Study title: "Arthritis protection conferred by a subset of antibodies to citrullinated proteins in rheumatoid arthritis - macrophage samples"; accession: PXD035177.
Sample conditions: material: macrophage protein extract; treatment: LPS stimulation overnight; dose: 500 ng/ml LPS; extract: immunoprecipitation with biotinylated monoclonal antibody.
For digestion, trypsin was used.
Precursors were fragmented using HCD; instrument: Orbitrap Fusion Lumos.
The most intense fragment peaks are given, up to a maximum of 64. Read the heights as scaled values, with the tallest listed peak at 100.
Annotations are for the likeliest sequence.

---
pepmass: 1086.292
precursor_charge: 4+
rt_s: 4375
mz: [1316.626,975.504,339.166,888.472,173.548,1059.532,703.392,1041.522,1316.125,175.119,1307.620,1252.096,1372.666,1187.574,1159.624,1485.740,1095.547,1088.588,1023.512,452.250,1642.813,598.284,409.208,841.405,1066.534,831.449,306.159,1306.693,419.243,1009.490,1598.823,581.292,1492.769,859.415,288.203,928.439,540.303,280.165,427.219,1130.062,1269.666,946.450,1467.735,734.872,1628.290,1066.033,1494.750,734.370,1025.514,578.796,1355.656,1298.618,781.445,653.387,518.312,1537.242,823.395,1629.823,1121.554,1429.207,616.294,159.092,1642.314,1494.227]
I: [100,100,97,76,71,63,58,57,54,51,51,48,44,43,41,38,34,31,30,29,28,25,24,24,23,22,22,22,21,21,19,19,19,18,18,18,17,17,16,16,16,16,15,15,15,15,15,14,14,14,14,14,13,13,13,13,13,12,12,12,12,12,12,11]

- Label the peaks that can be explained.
  175.119: y1, 306.159: y2, 419.243: y3, 518.312: y4, 703.392: y6, 831.449: y7, 888.472: y8, 975.504: y9, 1088.588: y10, 1159.624: y11, 1306.693: y12, 1492.769: y13, 1629.823: y14, 1009.490: y17^2, 1066.033: y18^2, 1130.062: y19^2, 1187.574: y20^2, 1252.096: y21^2, 1316.125: y22^2, 1372.666: y23^2, 1429.207: y24^2, 1537.242: y26^2, 1642.314: y28^2, 1025.514: y37^4, 616.294: b7, 859.415: b10, 946.450: b11, 1059.532: b12, 1269.666: b14, 1485.740: b16, 1598.823: b17, 1121.554: y19-17^2, 1307.620: y22-17^2, 598.284: b7-18, 841.405: b10-18, 928.439: b11-18, 1041.522: b12-18, 1467.735: b16-18, 427.219: int. PLSE, 540.303: int. PLSEL, 653.387: int. PLSELL, 159.092: Imm-W, 1066.534: y18^2 13C, 1316.626: y22^2 13C, 1642.813: y28^2 13C

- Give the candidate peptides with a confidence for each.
  GEGTGTLGSVSLPLSELLQEDQLC[Carbamidomethyl]LDHWFALSGQGQVLMR - 99%